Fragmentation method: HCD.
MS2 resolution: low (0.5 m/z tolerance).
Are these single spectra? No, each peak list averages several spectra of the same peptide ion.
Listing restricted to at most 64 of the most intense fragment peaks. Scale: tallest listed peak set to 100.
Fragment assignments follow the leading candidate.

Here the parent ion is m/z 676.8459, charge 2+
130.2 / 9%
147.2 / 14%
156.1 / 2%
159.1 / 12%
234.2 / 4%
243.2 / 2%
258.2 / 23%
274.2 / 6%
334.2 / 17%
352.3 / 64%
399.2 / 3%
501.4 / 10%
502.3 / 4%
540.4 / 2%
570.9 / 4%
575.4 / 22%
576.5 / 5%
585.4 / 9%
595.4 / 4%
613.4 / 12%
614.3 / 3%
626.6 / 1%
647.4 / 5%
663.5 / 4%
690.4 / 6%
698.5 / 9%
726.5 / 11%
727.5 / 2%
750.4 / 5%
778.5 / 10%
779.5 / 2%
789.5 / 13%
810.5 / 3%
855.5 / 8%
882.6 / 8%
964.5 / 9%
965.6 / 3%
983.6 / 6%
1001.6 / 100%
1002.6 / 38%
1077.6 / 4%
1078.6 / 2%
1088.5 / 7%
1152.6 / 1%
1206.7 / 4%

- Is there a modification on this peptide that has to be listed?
  No modification to report.

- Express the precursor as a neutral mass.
  With 1.00728 as the proton mass, (m/z − 1.00728) × 2 = 1351.677 Da.

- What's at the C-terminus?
  That is lysine (K).

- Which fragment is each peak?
  147.2: y_1+
575.4: y_4+
690.4: y_5+
789.5: y_6+
1001.6: y_8+
501.4: y_8++
352.3: b_3+
663.5: b_6+
778.5: b_7+
964.5: b_8+
1077.6: b_9+
1206.7: b_10+
130.2: y_1-NH3+
258.2: y_2-H2O+
983.6: y_8-H2O+
334.2: b_3-H2O+
750.4: a_7+
159.1: Imm-W
576.5: y_4+ M+1
779.5: b_7+ M+1
965.6: b_8+ M+1
1002.6: y_8+ M+1
1078.6: b_9+ M+1

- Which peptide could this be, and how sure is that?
  1. TLHPDVDWLEK: 0.99

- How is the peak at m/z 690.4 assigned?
  At m/z 690.4 the ion is y_5+, which denotes the last 5 residues (DWLEK), charge 1+.

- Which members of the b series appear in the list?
  b3, b6, b7, b8, b9 and b10.

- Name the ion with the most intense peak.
  The signal at m/z 1001.6 corresponds to y_8+, namely the last 8 residues (PDVDWLEK), charge 1+.